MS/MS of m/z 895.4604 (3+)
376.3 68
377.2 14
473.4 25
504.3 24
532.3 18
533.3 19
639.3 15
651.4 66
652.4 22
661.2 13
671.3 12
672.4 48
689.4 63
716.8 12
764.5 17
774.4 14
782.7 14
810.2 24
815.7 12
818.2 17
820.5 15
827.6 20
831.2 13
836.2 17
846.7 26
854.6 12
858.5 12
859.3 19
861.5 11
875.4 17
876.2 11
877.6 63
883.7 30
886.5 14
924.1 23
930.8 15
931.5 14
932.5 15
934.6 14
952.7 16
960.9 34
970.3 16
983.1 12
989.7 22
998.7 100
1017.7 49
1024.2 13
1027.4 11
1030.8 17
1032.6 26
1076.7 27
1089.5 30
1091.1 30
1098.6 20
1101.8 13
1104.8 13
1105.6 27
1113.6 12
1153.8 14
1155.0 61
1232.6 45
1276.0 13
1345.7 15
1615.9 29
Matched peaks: 376.3 y1 +K[+229.1629]; 504.3 y2 +Q; 651.4 y3 +F; 764.5 y4 +I; 836.2 y12^2+; 998.7 y15^2+ +PVE; 533.3 b5; 689.4 b7 +GV; 1113.6 b11; 960.9 b18^2+; 1017.7 b19^2+ +I; 1091.1 b20^2+ +F; 1155.0 b21^2+ +Q; 989.7 y15-18^2+; 671.3 b7-18; 672.4 b7-17; 1076.7 y17^2+ or y7-17; 377.2 y1 iso1; 652.4 y3 iso1
Possible peptides:
1. AVTNFGVPVEVFDSEEAEIFQK[+229.1629] - fairly high
PTMs: a TMT 6/10/11-plex tag on K22; Formula: C120[13C]4H187N26[15N]O39; Calculated monoisotopic mass: 2683.3584 Da; Explained intensity: 46%; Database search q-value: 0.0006

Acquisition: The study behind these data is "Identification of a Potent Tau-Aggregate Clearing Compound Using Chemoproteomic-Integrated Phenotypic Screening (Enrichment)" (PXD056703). The biological source of the sample is Homo sapiens. Experimental condition: strain: SH-SY5Y; material: cell lysate; extract: streptavidin enrichment of probe-labelled proteins. Proteins were subjected to digestion with trypsin. Spectra were recorded on Orbitrap Fusion Lumos using CID fragmentation. Fragment masses are of low resolution, good to about 0.5 m/z.